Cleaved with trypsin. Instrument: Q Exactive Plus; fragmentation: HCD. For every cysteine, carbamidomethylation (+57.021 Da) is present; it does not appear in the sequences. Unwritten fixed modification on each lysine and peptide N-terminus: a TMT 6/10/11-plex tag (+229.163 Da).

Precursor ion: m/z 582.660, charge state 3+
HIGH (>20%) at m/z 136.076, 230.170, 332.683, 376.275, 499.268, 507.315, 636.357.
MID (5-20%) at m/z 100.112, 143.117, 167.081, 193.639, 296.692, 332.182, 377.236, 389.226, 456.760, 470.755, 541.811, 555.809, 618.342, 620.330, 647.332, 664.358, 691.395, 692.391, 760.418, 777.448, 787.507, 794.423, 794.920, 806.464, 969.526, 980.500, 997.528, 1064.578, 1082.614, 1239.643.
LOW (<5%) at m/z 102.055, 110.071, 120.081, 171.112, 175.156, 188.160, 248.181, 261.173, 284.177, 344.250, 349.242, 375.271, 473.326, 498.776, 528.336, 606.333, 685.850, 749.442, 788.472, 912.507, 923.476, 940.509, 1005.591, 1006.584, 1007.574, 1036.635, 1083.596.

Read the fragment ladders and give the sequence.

Precursor: m/z 582.660; charge: 3+; neutral mass: 1744.958 Da.

y ladder as read from the C-terminus, with water plus a proton (19.018) as the base:
y1 376.275: +357.257 = K(+229.16)
y2 507.315: +131.040 = M
y3 636.357: +129.042 = E
y4 749.442: +113.085 = L/I
y5 806.464: +57.022 = G
y6 969.526: +163.062 = Y
y7 1082.614: +113.088 = L/I
Last y -> MH+ (whole peptide): 663.35 = a gap that this step does not resolve

Take a proton (1.007) as the start and read the b series from the N-terminus:
b 664.358: +663.351 = a gap that this step does not resolve
b 777.448: +113.090 = L/I
b 940.509: +163.061 = Y
b 997.528: +57.019 = G
b 1239.643: +242.115 = a gap consistent with E + L/I, or N + Q
What remains between the final b ion and the whole peptide (MH+, less water)? 488.31 = a gap consistent with K(+229.16) + M

Partial sequence: {663.351}LYGLEMK. L is written for L/I.

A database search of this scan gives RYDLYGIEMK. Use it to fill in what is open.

663.351: (+229.16)-RYD, 663.354 by calculation
Whole peptide: calculated 1744.959 Da, measured 1744.958.

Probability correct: 99%
Annotation:
mz,ion
376.275,y1
507.315,y2
636.357,y3
749.442,y4
806.464,y5
969.526,y6
1082.614,y7
541.811,y7 2+
193.639,b1 2+
664.358,b3
332.683,b3 2+
777.448,b4
389.226,b4 2+
940.509,b5
470.755,b5 2+
997.528,b6
499.268,b6 2+
555.809,b7 2+
1239.643,b8
620.330,b8 2+
685.850,b9 2+
618.342,y3-H2O
647.332,b3-NH3
760.418,b4-NH3
923.476,b5-NH3
980.500,b6-NH3
912.507,a5
143.117,internal GI-CO
171.112,internal GI
102.055,imm E
136.076,imm Y
230.170,intact tag